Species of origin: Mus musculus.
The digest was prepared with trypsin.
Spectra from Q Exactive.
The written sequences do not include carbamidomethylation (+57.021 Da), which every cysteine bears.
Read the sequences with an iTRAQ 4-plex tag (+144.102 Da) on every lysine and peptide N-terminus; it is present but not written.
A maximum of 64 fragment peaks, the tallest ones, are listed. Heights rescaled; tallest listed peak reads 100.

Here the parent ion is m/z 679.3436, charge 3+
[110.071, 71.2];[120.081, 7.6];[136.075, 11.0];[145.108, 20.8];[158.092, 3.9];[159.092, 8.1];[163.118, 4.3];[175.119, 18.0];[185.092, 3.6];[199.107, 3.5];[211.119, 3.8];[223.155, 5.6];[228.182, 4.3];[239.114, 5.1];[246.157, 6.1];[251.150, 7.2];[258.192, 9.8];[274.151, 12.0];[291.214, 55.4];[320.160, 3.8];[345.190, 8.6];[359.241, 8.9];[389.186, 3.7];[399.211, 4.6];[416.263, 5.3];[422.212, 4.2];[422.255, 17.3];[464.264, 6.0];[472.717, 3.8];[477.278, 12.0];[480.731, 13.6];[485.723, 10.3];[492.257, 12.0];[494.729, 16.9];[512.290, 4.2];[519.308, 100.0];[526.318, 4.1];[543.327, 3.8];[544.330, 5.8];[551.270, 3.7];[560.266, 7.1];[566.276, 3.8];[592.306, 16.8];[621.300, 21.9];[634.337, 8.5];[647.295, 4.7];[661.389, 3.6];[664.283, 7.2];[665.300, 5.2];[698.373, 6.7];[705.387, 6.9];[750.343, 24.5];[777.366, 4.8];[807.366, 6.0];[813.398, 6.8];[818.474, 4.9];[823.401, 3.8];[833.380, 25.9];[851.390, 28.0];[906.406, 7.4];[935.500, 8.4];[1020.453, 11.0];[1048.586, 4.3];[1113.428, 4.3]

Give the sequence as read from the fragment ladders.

Precursor record: m/z 679.3436 | charge 3+ | neutral mass 2035.009 Da.

y ladder, read from the C-terminal end, beginning with water plus a proton (19.018):
y1 291.214: +272.196 = K(+144.10)
y2 422.255: +131.041 = M
y3 519.308: +97.053 = P
y4 634.337: +115.029 = D
y 935.500: +301.163 = residues left unassigned
y 1048.586: +113.086 = L/I
Last y ion to MH+: 987.43 = residues left unassigned

With a proton (1.007) as the starting point, the b ladder from the N-terminus reads:
b1 274.151: +273.144 = E with the terminal +144.10
b2 345.190: +71.039 = A
b3 492.257: +147.067 = F
b4 621.300: +129.043 = E
b5 750.343: +129.043 = E
b6 851.390: +101.047 = T

b 851.390 plus y 1048.586 differs from the neutral mass plus two protons by 137.05 = H

Sequence with mass gaps: EAFEETHL[301.163]DPMK. L stands for leucine or isoleucine, which have the same mass.

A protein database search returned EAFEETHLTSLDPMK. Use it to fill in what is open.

TSL weighs 301.164, for the gap of 301.163.
The peptide's calculated mass is 2035.018 Da.

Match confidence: confident, 99%
Ions assigned: 110.071 immonium H, 120.081 immonium F, 145.108 intact tag, 211.119 internal-TH-CO, 223.155 internal-HL-CO, 239.114 internal-TH, 246.157 a1, 251.150 internal-HL, 274.151 b1, 291.214 y1, 345.190 b2, 422.255 y2, 464.264 a3, 485.723 b7-H2O++, 492.257 b3, 494.729 b7++, 519.308 y3, 551.270 b8++, 621.300 b4, 634.337 y4, 750.343 b5, 823.401 a6, 833.380 b6-H2O, 851.390 b6, 935.500 y7, 1048.586 y8